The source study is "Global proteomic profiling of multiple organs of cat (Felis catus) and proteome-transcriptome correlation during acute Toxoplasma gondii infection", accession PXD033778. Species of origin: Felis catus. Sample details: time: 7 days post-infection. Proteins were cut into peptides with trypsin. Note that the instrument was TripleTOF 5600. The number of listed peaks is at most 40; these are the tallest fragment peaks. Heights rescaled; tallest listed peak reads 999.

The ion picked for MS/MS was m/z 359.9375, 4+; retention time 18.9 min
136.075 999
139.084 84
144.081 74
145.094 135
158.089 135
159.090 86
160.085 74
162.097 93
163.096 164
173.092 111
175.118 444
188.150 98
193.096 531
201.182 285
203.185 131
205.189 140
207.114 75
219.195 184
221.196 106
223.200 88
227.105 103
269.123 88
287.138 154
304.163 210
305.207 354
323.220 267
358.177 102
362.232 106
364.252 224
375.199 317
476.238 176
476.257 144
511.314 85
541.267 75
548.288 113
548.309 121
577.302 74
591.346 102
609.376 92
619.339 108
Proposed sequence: (itraq8)-GYSFTTTAER
Probability correct: 0.99
Modified residues: an iTRAQ 8-plex tag on the N-terminus | Monoisotopic mass: 1435.7250 Da | Intensity explained: 37% | Backbone bonds with an ion: 6 of 9 | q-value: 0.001 | Observed mass: 1435.721 Da | Residues the ladder does not order: Y2-T5
Fragment annotation:
136.075 999 imm Y
139.084 84 unknown
144.081 74 unknown
145.094 135 unknown
158.089 135 unknown
159.090 86 unknown
160.085 74 unknown
162.097 93 unknown
163.096 164 unknown
173.092 111 unknown
175.118 444 y1
188.150 98 unknown
193.096 531 unknown
201.182 285 unknown
203.185 131 unknown
205.189 140 unknown
207.114 75 unknown
219.195 184 unknown
221.196 106 unknown
223.200 88 unknown
227.105 103 unknown
269.123 88 unknown
287.138 154 y2-NH3
304.163 210 y2
305.207 354 unknown
323.220 267 unknown
358.177 102 y3-NH3
362.232 106 b1
364.252 224 unknown
375.199 317 y3
476.238 176 y4
476.257 144 unknown
511.314 85 unknown
541.267 75 unknown
548.288 113 unknown
548.309 121 unknown
577.302 74 y5
591.346 102 unknown
609.376 92 unknown
619.339 108 unknown